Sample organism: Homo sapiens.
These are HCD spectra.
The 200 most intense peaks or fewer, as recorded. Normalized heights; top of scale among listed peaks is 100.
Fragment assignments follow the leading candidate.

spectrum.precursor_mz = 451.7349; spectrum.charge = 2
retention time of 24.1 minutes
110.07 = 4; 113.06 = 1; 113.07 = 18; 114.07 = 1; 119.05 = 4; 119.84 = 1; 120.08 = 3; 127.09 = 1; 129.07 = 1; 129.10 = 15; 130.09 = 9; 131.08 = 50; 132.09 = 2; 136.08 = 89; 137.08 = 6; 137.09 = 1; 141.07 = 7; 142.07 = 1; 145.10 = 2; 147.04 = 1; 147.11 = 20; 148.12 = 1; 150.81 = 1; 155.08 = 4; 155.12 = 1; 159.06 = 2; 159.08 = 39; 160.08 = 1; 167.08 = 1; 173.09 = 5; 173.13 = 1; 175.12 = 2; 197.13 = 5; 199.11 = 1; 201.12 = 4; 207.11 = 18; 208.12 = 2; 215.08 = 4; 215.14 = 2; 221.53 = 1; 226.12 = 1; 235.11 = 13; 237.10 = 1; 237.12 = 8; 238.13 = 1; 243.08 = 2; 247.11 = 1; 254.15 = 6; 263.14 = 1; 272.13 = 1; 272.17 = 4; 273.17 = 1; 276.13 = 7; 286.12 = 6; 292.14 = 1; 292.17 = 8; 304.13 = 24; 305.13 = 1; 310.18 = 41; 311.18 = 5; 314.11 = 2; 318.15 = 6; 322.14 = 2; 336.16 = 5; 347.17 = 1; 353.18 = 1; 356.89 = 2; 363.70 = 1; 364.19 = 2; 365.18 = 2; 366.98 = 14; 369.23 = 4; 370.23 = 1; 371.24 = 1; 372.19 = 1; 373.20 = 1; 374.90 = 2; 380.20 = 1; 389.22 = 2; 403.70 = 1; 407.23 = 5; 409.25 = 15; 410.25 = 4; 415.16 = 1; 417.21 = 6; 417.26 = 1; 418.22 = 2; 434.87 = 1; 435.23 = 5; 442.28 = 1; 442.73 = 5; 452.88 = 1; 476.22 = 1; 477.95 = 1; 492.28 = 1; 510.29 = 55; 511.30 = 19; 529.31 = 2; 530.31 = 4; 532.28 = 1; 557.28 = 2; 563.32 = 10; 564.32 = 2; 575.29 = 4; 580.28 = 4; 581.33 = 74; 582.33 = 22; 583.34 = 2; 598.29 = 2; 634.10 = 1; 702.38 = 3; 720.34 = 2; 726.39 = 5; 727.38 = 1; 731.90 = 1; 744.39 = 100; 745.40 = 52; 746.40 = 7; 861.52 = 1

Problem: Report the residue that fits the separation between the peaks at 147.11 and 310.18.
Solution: With a residue mass of 163.06, tyrosine (Y) matches the gap of 163.07.

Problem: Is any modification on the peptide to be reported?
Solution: No, there is none to report.

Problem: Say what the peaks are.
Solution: y1 147.11; y2 310.18; y3 409.25; y4 510.29; y5 581.33; y6 744.39; b2 159.08; b3 322.14; y1-H2O 129.10; y1-NH3 130.09; y2-H2O 292.17; y4-H2O 492.28; y5-H2O 563.32; y6-H2O 726.39; y6-H2O²⁺ 363.70; y6-NH3²⁺ 364.19; b2-H2O 141.07; b3-H2O 304.13; b5-H2O 476.22; b6-H2O 575.29; a2 131.08; precursor-H2O²⁺ 442.73; internal-AT-CO 145.10; internal-AT-H2O 155.08; internal-AT 173.09; internal-TV-CO 173.13; internal-TV 201.12; internal-YA-CO 207.11; internal-YA 235.11; internal-VY 263.14; internal-TYA-H2O 318.15; internal-TYA 336.16; internal-YATV 435.23; imm Y 136.08; a2 13C 132.09; imm Y 13C 137.08; b2-H2O 13C 142.07; y1 13C 148.12; b2 13C 160.08; internal-YA-CO 13C 208.12; b3-H2O 13C 305.13; y2 13C 311.18; y3 13C 410.25; y4 13C 511.30; y5-H2O 13C 564.32; y5 13C 582.33; y5 13C2 583.34; y6-H2O 13C 727.38; y6 13C 745.40; y6 13C2 746.40

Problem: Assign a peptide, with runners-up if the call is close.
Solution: GTYATVYK
Reliability: very strong, 99%

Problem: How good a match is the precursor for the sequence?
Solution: The error is +0.8 ppm, given a calculated m/z of 451.7345.